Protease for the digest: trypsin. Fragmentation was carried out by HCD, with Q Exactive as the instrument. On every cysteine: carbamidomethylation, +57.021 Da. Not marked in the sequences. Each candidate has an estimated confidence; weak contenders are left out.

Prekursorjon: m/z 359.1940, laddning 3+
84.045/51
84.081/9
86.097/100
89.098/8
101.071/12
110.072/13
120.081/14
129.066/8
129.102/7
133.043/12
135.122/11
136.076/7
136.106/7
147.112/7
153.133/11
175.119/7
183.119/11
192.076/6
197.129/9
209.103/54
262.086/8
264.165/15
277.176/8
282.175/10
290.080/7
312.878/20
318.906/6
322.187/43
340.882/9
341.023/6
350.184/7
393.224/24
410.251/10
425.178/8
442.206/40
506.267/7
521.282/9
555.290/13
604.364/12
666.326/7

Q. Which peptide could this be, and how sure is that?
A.
1. AHIAQLCEK(+6.02) (confident)

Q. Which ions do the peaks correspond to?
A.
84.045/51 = imm E-H2O
84.081/9 = ?
86.097/100 = imm L/I
89.098/8 = ?
101.071/12 = imm Q
110.072/13 = imm H
120.081/14 = ?
129.066/8 = ?
129.102/7 = ?
133.043/12 = imm C(cam)
135.122/11 = y1-H2O+
136.076/7 = ?
136.106/7 = y1-NH3+
147.112/7 = ?
153.133/11 = y1+
175.119/7 = ?
183.119/11 = ?
192.076/6 = ?
197.129/9 = ?
209.103/54 = b2+
262.086/8 = int. CE-CO
264.165/15 = y2-H2O+
277.176/8 = ?
282.175/10 = y2+
290.080/7 = int. CE
312.878/20 = ?
318.906/6 = ?
322.187/43 = b3+
340.882/9 = ?
341.023/6 = ?
350.184/7 = ?
393.224/24 = b4+
410.251/10 = ?
425.178/8 = y3-NH3+
442.206/40 = y3+
506.267/7 = ?
521.282/9 = b5+
555.290/13 = y4+
604.364/12 = ?
666.326/7 = y5-NH3+

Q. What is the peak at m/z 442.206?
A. m/z 442.206 is assigned as y3+, that is, the last 3 residues (CEK), charge 1+.

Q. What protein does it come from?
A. Clathrin heavy chain 1 (Cltc, Q68FD5), residues 611 to 619 (shared; other genes: 1).